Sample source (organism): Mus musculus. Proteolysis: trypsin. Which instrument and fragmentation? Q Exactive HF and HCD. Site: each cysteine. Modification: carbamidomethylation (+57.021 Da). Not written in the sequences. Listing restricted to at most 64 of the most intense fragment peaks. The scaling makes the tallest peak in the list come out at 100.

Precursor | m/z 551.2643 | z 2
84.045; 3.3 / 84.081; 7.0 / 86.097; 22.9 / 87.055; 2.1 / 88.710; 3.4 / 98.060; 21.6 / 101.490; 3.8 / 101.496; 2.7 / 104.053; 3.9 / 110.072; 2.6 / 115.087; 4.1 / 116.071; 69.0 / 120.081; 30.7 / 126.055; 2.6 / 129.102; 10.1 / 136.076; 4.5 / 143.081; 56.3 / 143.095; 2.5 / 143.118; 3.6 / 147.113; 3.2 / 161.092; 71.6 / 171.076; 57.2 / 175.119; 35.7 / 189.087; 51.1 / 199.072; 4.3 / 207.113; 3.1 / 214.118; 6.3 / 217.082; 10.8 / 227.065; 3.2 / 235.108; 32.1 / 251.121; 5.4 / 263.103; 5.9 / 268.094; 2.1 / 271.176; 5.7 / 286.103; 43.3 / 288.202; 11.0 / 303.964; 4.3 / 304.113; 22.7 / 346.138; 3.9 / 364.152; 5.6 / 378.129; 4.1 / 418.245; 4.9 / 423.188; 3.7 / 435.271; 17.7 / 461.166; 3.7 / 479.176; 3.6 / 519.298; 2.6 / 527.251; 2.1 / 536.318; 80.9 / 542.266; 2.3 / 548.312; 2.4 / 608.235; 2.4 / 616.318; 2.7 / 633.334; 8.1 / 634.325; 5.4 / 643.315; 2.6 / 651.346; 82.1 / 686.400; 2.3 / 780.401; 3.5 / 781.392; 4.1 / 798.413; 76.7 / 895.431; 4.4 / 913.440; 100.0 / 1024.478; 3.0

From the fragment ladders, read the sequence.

At charge 2+, a precursor m/z of 551.2643 gives a neutral mass of 1100.514 Da.

Beginning at water plus a proton (19.018), read the y ions from the C-terminus:
y1 175.119: +156.101 = R
y2 288.202: +113.083 = L/I
y3 435.271: +147.069 = F
y4 536.318: +101.047 = T
y5 651.346: +115.028 = D
y6 798.413: +147.067 = F
y7 913.440: +115.027 = D
Intact peptide (MH+) less the final y ion: 188.08 = a gap that fits G + M, or S + T (order open)

b series, read from the N-terminus, beginning at a proton (1.007):
b2 189.087: +188.080 = a gap that fits G + M, or S + T (order open)
b3 304.113: +115.026 = D

Partial sequence: (188.080 Da)DFDTFLR. Leu and Ile weigh the same, so both are written L.

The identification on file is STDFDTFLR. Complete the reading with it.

188.080 Da is ST, whose residues add up to 188.080.
The whole peptide comes to 1100.514 Da, against 1100.514 measured.

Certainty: almost certain
Assignments:
mz,ion
913.440,y7
651.346,y5
536.318,y4
798.413,y6
161.092,a2
171.076,b2-H2O
189.087,b2
286.103,b3-H2O
175.119,y1
235.108,internal DF-CO
120.081,imm(F)
86.097,imm(L/I)
304.113,b3
435.271,y3
288.202,y2
217.082,internal TD
633.334,y5-H2O
263.103,internal DF
271.176,y2-NH3
364.152,internal TDF
634.325,y5-NH3
418.245,y3-NH3
895.431,y7-H2O
199.072,internal TD-H2O
781.392,y6-NH3
378.129,internal DFD
346.138,internal TDF-H2O
479.176,internal TDFD
780.401,y6-H2O